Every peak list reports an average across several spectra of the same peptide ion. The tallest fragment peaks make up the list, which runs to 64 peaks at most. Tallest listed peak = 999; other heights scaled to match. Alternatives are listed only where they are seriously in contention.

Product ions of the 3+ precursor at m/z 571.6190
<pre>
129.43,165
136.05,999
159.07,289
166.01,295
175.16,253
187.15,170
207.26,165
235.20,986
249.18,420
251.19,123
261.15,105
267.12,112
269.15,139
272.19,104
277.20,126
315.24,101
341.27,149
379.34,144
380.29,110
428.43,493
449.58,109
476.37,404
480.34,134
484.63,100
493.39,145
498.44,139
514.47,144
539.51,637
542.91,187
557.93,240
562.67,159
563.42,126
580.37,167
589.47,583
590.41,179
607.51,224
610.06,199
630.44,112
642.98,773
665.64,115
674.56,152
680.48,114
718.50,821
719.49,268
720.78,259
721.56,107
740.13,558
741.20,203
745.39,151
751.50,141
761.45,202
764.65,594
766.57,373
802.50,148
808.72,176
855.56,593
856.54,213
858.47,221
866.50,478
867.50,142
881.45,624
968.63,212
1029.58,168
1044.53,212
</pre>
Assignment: PHMESYLHEISITR
Reliability: 99%
Theoretical neutral mass: 1711.8352 Da
Matched intensity: 47%
Order taken from the database: S5-Y6, S11-T13
Annotated peaks:
- 136.05: imm(Y)
- 175.16: y1
- 207.26: a2
- 235.20: b2
- 428.43: y7++
- 476.37: y4
- 498.44: b8++
- 539.51: y13+++
- 589.47: y5
- 590.41: y5 isotope
- 610.06: y10++
- 674.56: y11++
- 718.50: y6
- 740.13: y12++
- 745.39: b6
- 808.72: y13++
- 855.56: y7
- 856.54: y7 isotope
- 858.47: b7
- 968.63: y8

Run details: The origin of the sample is Zea mays. Frag. method: HCD. The fragment scans are low resolution (about ±0.5 m/z).